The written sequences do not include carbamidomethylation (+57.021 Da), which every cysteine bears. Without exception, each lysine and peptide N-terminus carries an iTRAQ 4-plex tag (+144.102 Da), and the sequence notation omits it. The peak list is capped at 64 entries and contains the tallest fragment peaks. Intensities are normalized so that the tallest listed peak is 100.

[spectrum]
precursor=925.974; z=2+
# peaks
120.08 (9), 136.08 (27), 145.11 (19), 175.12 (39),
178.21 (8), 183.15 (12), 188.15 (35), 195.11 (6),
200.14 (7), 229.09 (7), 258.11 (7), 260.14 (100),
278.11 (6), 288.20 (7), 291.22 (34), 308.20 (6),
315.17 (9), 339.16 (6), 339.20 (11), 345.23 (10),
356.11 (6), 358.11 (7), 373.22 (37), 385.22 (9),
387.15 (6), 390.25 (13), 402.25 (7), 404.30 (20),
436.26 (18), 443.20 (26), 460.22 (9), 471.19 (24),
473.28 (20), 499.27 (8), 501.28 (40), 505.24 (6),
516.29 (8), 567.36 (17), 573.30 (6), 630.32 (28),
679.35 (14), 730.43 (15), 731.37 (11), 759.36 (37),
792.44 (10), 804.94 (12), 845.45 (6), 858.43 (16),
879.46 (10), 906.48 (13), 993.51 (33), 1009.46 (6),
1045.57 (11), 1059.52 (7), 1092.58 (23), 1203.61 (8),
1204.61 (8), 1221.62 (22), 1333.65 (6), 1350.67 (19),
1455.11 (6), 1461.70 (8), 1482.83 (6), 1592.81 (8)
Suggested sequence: DLQEEVSNLYNNIR (0.99)
Modified residues: only the fixed ones | Chemical formula: C76[13C]3H127N22[15N]O28 | Explained intensity: 63% | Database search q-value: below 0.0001 | Precursor neutral mass: 1849.933 Da
Explained peaks:
m/z 136.08: imm(Y)
m/z 145.11: tag ion
m/z 175.12: y_1
m/z 229.09: int NN
m/z 258.11: int QE
m/z 260.14: b_1
m/z 278.11: int YN
m/z 288.20: y_2
m/z 315.17: int SNL
m/z 345.23: a_2
m/z 373.22: b_2
m/z 385.22: y_3-NH3
m/z 387.15: int QEE
m/z 402.25: y_3
m/z 473.28: a_3
m/z 499.27: y_4-NH3
m/z 501.28: b_3
m/z 505.24: int NLYN
m/z 516.29: y_4
m/z 630.32: b_4
m/z 679.35: y_5
m/z 731.37: a_5
m/z 759.36: b_5
m/z 792.44: y_6
m/z 858.43: b_6
m/z 906.48: y_7
m/z 993.51: y_8
m/z 1092.58: y_9
m/z 1203.61: y_10-H2O
m/z 1204.61: y_10-H2O 13C
m/z 1221.62: y_10
m/z 1333.65: y_11-NH3
m/z 1350.67: y_11
m/z 1461.70: y_12-NH3

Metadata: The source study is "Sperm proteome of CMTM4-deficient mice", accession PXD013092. The sample under study is from Mus musculus. Digest: trypsin. The mass spectrometer used for acquisition was Q Exactive.